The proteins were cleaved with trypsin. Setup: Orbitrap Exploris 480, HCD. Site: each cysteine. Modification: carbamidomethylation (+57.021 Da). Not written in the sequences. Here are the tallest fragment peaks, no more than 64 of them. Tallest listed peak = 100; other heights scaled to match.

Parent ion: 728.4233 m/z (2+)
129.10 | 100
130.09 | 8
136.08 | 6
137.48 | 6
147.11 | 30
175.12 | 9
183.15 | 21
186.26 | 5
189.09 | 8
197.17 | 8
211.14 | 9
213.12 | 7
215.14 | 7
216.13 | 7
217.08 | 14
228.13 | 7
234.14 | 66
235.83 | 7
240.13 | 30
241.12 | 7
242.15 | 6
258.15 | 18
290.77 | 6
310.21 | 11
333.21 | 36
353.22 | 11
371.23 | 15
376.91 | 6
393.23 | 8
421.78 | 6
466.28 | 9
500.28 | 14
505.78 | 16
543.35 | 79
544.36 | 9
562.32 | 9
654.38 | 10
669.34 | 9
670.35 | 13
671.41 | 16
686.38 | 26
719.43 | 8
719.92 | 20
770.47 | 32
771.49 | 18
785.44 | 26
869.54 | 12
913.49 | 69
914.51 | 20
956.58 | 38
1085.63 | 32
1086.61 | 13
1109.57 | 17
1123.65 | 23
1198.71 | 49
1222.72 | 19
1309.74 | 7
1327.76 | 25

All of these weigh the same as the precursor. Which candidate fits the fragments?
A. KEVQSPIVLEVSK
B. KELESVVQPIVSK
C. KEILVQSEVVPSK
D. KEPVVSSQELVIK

B

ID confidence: very high
Ion assignments:
129.10: y1-H2O
543.35: y5
913.49: b8
234.14: y2
1198.71: y11
956.58: y9
333.21: y3
1085.63: y10
770.47: y7
240.13: b2-H2O
147.11: y1
785.44: b7
686.38: b6
1327.76: y12
1123.65: b10
183.15: PI-CO internal
719.92: parent-NH3 2+
1222.72: b11
258.15: b2
671.41: y6
505.78: b9 2+
371.23: b3
500.28: b4
217.08: ES internal
869.54: y8
353.22: b3-H2O
310.21: PIV internal
654.38: y6-NH3
562.32: b10 2+
211.14: PI internal
669.34: b6-NH3
719.43: parent-H2O 2+
189.09: ES-CO internal
393.23: b7 2+
130.09: y1-NH3
1309.74: b12
241.12: b2-NH3
228.13: VQ internal
216.13: y2-H2O